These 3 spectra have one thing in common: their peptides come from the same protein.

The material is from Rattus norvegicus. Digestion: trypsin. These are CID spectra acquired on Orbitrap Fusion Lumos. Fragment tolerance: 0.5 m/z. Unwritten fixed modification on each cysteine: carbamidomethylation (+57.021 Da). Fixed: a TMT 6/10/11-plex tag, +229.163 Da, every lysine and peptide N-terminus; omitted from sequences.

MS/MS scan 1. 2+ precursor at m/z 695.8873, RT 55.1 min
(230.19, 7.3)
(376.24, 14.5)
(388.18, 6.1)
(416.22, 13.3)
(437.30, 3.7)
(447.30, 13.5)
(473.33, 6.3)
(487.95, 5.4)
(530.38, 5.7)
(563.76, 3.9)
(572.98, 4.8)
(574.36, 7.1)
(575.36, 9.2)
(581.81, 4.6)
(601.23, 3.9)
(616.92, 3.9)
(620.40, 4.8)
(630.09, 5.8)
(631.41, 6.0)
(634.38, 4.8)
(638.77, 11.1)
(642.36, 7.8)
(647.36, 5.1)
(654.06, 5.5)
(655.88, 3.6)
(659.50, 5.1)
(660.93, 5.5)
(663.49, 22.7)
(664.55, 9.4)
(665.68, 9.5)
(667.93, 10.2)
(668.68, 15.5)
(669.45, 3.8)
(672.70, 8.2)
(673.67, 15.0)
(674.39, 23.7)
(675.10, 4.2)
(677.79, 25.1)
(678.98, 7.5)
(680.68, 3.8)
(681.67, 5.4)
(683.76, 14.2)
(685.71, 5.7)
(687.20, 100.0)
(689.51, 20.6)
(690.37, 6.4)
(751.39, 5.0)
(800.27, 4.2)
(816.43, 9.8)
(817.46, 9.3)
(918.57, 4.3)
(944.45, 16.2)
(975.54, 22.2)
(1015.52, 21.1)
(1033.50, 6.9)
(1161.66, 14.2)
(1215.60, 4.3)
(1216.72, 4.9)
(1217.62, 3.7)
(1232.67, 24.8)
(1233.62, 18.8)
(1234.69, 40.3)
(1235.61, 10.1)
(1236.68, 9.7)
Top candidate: GEGTQNQAK
Probability correct: 0.99
Close rivals: -
Annotated peaks:
| m/z | ion |
|---|---|
| 687.20 | prec-H2O²⁺ |
| 674.39 | a5 |
| 975.54 | y7 |
| 1015.52 | b8 |
| 689.51 | y4 |
| 944.45 | b7 |
| 376.24 | y1 |
| 447.30 | y2 |
| 416.22 | b2 |
| 816.43 | b6 |
| 817.46 | y5 |
| 575.36 | y3 |
| 574.36 | b4 |
| 690.37 | y4 13C |
| 473.33 | b3 |
| 388.18 | a2 |
| 918.57 | y6 |

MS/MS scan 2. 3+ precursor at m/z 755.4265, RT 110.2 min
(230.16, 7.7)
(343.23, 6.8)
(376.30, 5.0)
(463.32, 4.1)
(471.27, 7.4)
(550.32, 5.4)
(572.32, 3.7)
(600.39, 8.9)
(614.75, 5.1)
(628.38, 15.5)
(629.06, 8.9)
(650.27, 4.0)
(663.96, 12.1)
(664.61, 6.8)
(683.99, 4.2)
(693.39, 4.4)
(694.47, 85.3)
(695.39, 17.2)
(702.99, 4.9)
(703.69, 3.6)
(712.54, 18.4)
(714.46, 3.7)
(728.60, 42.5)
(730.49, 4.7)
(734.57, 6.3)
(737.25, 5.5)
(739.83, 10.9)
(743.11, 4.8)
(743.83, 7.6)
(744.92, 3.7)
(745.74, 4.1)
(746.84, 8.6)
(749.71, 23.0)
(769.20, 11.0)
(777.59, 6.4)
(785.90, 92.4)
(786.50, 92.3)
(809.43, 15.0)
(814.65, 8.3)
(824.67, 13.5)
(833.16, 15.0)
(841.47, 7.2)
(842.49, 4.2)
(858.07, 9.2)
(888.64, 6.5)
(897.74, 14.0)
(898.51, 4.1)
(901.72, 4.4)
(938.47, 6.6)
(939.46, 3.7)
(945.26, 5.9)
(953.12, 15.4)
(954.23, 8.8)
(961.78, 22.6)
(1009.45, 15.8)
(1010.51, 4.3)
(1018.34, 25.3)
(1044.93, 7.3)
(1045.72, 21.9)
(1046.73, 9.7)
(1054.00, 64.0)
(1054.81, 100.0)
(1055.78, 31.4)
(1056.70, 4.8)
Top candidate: LQEQLGKAEDGSSSK
Probability correct: 0.99
Close rivals: -
Annotated peaks:
| m/z | ion |
|---|---|
| 785.90 | b10²⁺ |
| 694.47 | y5 |
| 728.60 | b9²⁺ or b4 |
| 749.71 | prec-H2O³⁺ |
| 961.78 | y14²⁺ |
| 712.54 | y10²⁺ |
| 695.39 | y5 13C |
| 1009.45 | y8 |
| 628.38 | b7²⁺ |
| 809.43 | y6 |
| 833.16 | y12²⁺ |
| 897.74 | y13²⁺ |
| 663.96 | b8²⁺ |
| 769.20 | y11²⁺ |
| 858.07 | b12²⁺ |
| 600.39 | b3 |
| 814.65 | b11²⁺ |
| 471.27 | b2 |
| 841.47 | b5 |
| 343.23 | b1 |
| 938.47 | y7 |
| 945.26 | b14²⁺ |
| 550.32 | y3 |
| 376.30 | y1 |
| 901.72 | b13²⁺ |
| 1010.51 | y8 13C |
| 842.49 | b5 13C |
| 683.99 | y9²⁺ |
| 463.32 | y2 |
| 939.46 | y7 13C |
| 572.32 | a3 |

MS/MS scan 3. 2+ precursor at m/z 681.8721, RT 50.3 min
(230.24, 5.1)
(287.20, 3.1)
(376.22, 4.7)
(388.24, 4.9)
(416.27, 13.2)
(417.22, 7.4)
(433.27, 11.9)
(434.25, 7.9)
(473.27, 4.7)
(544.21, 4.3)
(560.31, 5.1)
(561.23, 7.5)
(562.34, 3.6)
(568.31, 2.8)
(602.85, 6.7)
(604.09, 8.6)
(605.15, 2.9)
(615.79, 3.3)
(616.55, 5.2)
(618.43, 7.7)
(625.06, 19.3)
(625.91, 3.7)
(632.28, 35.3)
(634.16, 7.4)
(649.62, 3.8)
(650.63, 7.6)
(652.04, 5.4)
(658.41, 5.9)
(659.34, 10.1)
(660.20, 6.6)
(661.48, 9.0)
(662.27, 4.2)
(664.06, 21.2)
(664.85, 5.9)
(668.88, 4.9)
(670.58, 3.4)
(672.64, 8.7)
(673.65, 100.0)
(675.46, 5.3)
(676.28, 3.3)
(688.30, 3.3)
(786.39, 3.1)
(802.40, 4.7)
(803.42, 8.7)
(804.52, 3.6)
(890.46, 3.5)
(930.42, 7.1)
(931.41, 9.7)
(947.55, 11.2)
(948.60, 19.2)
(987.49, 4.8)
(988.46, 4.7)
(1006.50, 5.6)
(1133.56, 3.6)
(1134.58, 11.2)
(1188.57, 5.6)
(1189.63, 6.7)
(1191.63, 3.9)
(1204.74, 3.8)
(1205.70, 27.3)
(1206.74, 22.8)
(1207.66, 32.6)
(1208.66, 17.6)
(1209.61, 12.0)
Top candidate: GEGSQNQGK
Probability correct: 0.99
Close rivals: -
Annotated peaks:
| m/z | ion |
|---|---|
| 673.65 | prec-NH3²⁺ |
| 416.27 | b2 |
| 433.27 | y2 |
| 947.55 | y7 |
| 803.42 | y5 |
| 672.64 | prec-H2O²⁺ |
| 561.23 | y3 |
| 658.41 | y4-NH3 |
| 675.46 | y4 |
| 560.31 | b4 |
| 388.24 | a2 |
| 987.49 | b8 |
| 473.27 | b3 |
| 802.40 | b6 |
| 376.22 | y1 |
| 544.21 | y3-NH3 |
| 804.52 | y5 13C |
| 562.34 | y3 13C |
| 890.46 | y6 |
| 688.30 | b5 |
| 786.39 | y5-NH3 |
| 287.20 | b1 |

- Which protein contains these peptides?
  Ribosome-binding protein 1 (Rrbp1, F1M853).

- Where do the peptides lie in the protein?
  GEGTQNQAK (261-269), GEGSQNQGK (562-570), LQEQLGKAEDGSSSK (1434-1448).

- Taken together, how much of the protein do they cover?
  2% coverage, from 33 of 1453 residues.